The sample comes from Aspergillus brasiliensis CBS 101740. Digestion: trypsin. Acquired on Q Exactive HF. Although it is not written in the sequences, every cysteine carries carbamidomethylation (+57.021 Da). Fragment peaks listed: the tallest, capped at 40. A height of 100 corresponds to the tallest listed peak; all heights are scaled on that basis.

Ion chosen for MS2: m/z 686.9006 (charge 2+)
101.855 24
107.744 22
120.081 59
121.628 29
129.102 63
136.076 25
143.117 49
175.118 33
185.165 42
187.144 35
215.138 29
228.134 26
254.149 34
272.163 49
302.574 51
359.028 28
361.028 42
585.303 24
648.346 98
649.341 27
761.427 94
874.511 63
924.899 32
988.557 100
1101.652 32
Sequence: GITINLIYVNPR, 99%
Mods: none | Molecular formula: C63H105N17O17 | Theoretical neutral mass: 1371.7874 Da | Precursor error: -0.6 ppm | Bonds covered: 6 of 11 | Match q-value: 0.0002 | Protein match: Fatty acid synthase subunit beta (ASPBRDRAFT_194025, A0A1L9UV02) | Organism: Aspergillus brasiliensis | Measured neutral mass: 1371.787 Da
Identified fragments: y1 = 175.118, y5 = 648.346, y6 = 761.427, y7 = 874.511, y8 = 988.557, b3 = 272.163, b3-H2O = 254.149, a2 = 143.117, IT-CO internal = 187.144, IT internal = 215.138, IN internal = 228.134, immonium Y = 136.076